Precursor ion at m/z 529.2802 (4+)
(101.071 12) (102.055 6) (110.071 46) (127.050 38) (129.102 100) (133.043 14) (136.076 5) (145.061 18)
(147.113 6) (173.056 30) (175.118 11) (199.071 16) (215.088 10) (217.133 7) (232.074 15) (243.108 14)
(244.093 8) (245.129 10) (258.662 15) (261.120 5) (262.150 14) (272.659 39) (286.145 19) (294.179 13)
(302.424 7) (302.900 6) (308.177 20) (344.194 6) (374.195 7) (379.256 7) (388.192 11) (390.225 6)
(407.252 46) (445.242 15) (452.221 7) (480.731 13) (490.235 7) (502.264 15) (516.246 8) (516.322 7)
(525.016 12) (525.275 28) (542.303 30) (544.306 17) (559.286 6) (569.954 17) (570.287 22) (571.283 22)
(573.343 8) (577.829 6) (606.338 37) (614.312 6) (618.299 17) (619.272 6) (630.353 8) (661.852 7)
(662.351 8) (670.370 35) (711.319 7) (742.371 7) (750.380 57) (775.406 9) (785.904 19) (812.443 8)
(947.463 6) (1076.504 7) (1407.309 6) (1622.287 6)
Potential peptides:
1) RLHHAC[Carbamidomethyl]QGAPVLRPSVC[Carbamidomethyl]R - 99%
Elemental formula: C88H148N34O23S2
Theoretical neutral mass: 2113.0898 Da
Backbone bonds with an ion: 10 of 17
Species: Homo sapiens
Measured neutral mass: 2113.092 Da
Residues whose order the peaks leave open: R1-H3, P10-V11, L12-R13, P14-C17
Peak labels:
- 175.118: y1+
- 618.299: y5+
- 542.303: y9++
- 577.829: y10++
- 606.338: y11++
- 670.370: y12++
- 750.380: y13++
- 785.904: y14++
- 569.954: y15+++
- 407.252: b3+
- 544.306: b4+
- 272.659: b4++
- 308.177: b5++
- 388.192: b6++
- 452.221: b7++
- 480.731: b8++
- 516.246: b9++
- 614.312: b11++
- 390.225: b3-NH3+
- 661.852: b12-H2O++
- 662.351: b12-NH3++
- 379.256: a3+
- 525.016: precursor-NH3++++
- 232.074: internal-AC[Carbamidomethyl]
- 101.071: immonium Q
- 110.071: immonium H
- 133.043: immonium C(cam)
- 570.287: y15+++ 13C

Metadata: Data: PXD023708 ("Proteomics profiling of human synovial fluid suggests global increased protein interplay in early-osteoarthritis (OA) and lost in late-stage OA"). Species of origin: Homo sapiens. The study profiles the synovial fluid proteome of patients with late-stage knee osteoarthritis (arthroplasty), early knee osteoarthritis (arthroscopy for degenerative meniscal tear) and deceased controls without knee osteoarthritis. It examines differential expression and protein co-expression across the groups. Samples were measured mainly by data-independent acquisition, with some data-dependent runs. Conditions of this sample: material: synovial fluid; clinical group: knee osteoarthritis. The proteins had been digested by trypsin. Acquired on Q Exactive HF-X with HCD.